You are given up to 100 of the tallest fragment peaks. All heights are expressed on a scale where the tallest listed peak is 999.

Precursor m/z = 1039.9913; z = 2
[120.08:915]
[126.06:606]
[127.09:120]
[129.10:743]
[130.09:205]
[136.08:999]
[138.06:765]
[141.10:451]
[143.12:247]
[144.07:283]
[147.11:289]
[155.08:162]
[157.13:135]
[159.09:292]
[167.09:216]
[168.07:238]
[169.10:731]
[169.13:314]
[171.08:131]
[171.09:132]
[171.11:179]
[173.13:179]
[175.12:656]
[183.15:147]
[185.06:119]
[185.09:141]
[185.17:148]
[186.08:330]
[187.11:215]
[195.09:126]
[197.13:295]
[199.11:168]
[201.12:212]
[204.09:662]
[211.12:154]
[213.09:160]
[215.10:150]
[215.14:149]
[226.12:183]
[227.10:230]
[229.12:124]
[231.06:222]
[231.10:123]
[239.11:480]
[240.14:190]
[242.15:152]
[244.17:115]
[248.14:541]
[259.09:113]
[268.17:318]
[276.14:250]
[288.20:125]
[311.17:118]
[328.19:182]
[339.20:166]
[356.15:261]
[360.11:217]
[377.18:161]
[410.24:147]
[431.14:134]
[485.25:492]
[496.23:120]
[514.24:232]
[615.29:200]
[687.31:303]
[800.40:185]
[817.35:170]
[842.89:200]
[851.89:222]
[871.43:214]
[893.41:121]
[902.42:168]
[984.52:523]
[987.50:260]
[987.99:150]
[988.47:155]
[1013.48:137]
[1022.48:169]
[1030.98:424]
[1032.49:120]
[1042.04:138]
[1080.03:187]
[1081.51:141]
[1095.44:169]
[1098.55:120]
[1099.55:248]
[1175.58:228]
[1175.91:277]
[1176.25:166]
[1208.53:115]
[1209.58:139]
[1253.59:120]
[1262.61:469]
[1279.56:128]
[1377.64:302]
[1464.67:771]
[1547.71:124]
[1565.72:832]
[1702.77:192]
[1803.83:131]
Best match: (+57.02)-AFTHTSDYDLAISDYFR
Assignment confidence: 70%
Other contenders: anything else (prob. 30%)
Measured neutral mass: 2077.968 Da
Peaks accounted for: 120.08 [F immonium], 136.08 [Y immonium], 173.13 [int(IS-CO)], 175.12 [y1], 201.12 [int(IS)], 211.12 [int(TH-CO)], 229.12 [int(DL)], 239.11 [int(TH)], 248.14 [a2], 276.14 [b2], 377.18 [b3], 485.25 [y3], 496.23 [b4-H2O], 514.24 [b4], 615.29 [b5], 687.31 [y5], 800.40 [y6], 817.35 [b7], 842.89 [y14-H2O(2+)], 851.89 [y14(2+)], 871.43 [y7], 893.41 [y15-H2O(2+)], 902.42 [y15(2+)], 984.52 [y8], 1030.98 [parent-H2O(2+)], 1095.44 [b9], 1099.55 [y9], 1208.53 [b10], 1262.61 [y10], 1279.56 [b11], 1377.64 [y11], 1464.67 [y12], 1547.71 [y13-H2O], 1565.72 [y13], 1702.77 [y14], 1803.83 [y15]

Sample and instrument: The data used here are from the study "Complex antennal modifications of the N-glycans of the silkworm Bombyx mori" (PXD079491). The material is from Bombyx mori. The study characterises the N-glycome and N-glycoproteome of the silkworm Bombyx mori larvae and pupae, including virus-susceptible and virus-resistant strains, and finds glucuronylated and phosphorylcholine-modified glycans. The deposited run is a HILIC-enriched tryptic glycopeptide sample used to identify which proteins carry these glycans. The sample: extract: HILIC glycopeptide enrichment, trypsin in-solution digest. Digestion protease: trypsin. Setup: Q Exactive HF, HCD.